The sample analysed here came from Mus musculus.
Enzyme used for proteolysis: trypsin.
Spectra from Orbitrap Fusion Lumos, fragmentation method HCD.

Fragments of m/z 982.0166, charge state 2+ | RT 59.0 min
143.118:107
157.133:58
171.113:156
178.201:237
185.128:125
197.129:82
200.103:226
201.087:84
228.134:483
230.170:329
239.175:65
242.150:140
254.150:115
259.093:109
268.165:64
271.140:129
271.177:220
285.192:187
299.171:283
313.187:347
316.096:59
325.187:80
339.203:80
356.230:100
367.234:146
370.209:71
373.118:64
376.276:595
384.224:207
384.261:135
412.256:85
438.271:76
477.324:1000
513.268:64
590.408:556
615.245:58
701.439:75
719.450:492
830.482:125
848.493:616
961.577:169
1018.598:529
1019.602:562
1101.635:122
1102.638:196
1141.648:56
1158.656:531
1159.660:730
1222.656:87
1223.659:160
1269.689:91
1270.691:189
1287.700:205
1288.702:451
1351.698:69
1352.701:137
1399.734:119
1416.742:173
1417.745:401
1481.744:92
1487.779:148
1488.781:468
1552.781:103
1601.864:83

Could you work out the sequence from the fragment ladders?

Converting the precursor at m/z 982.0166 (2+) to neutral mass gives 1962.019 Da.

y-ion ladder, read starting at the C-terminus, from H2O plus a proton (19.018):
y1 376.276: +357.258 = K(+229.16)
y2 477.324: +101.048 = T
y3 590.408: +113.084 = L/I
y4 719.450: +129.042 = E
y5 848.493: +129.043 = E
y6 961.577: +113.084 = L/I
y7 1018.598: +57.021 = G
y9 1222.656: +204.058 = a mass that would fit G + M(+15.99)
y10 1351.698: +129.042 = E
Taking the last y ion from MH+ leaves 611.33 = residues left unassigned

b series from the N-terminal end, starting value H+ (1.007):
b2 171.113: +170.106 = a mass that would fit A + V, or G + L/I
b3 228.134: +57.021 = G
b4 299.171: +71.037 = A
b5 412.256: +113.085 = L/I

Across the two ladders, b 412.256 to the complement of y 1351.698: 200.08 = a mass that would fit A + E

These steps get as far as <gap 170.106>GAL<gap 200.08>E<gap 204.058>GLEELTK(tmt), leaving the gaps open. Each L may be isoleucine.

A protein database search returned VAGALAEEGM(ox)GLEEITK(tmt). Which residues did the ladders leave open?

170.106: VA, 170.106 by calculation
200.08: AE, 200.080 by calculation
204.058: GM(ox), 204.057 by calculation
Its calculated mass is 1962.018 Da, and the precursor gives 1962.019.

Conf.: 99%
Annotation: 143.118: a2, 171.113: b2, 200.103: internal-AGA, 228.134: b3, 230.170: tag ion, 242.150: internal-GAL, 271.177: a4, 299.171: b4, 313.187: internal-AGAL, 376.276: y1, 384.261: a5, 412.256: b5, 477.324: y2, 590.408: y3, 701.439: y4-H2O, 719.450: y4, 830.482: y5-H2O, 848.493: y5, 961.577: y6, 1018.598: y7, 1019.602: y7 isotope, 1101.635: y8-CH4SO, 1158.656: y9-CH4SO, 1159.660: y9-CH4SO isotope, 1222.656: y9, 1287.700: y10-CH4SO, 1351.698: y10, 1416.742: y11-CH4SO, 1487.779: y12-CH4SO